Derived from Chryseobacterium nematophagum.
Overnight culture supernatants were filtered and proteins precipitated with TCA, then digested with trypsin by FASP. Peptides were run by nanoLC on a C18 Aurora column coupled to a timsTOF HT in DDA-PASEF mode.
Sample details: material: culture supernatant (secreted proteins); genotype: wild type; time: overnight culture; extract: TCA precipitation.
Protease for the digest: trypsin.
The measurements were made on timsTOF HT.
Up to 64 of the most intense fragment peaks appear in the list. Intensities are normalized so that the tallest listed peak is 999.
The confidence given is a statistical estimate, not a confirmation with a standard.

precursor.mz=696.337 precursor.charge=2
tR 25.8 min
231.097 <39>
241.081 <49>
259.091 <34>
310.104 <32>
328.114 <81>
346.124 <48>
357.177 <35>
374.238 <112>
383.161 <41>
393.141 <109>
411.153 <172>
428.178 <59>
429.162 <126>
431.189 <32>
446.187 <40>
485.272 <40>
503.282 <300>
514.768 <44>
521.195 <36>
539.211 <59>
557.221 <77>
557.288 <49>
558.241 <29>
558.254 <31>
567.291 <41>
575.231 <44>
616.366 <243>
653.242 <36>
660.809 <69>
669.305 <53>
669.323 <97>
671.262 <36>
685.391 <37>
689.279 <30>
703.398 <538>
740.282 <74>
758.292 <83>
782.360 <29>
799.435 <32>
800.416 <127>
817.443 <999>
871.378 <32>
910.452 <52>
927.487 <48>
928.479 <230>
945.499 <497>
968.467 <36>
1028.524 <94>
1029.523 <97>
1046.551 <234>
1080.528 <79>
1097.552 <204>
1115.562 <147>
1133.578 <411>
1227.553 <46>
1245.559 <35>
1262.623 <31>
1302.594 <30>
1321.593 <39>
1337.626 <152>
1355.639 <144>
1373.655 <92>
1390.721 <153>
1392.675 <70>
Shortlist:
#1 EESTQNSLENIK (prob. 0.99)
Calculated mass: 1390.6576 Da; Backbone bonds with an ion: 10 of 11; Protein: T9SS C-terminal target domain-containing protein (D1632_10965, A0A3M7LF37); Protein positions: 311-322; Species: Chryseobacterium nematophagum; Neutral mass: 1390.659 Da; Order not fixed by the main ion series: N10-I11
Fragment annotation: a2 (231.10), b2-18 (241.08), b2 (259.09), b3-18 (328.11), b3 (346.12), LEN internal (357.18), y3 (374.24), b4-18 (429.16), STQN internal (431.19), ESTQ internal (446.19), y4-18 (485.27), y4 (503.28), y9-18(2+) (514.77), b5-18 (557.22), y10(2+) (567.29), b5 (575.23), y5 (616.37), b6-18 (671.26), y6-18 (685.39), b6 (689.28), y6 (703.40), b7-18 (758.29), y7-18 (799.44), y7-17 (800.42), y7 (817.44), b8-18 (871.38), y8-18 (927.49), y8-17 (928.48), y8 (945.50), y9-17 (1029.52), y9 (1046.55), y10-18 (1115.56), y10 (1133.58), b11-18 (1227.55), b11 (1245.56), y11 (1262.62)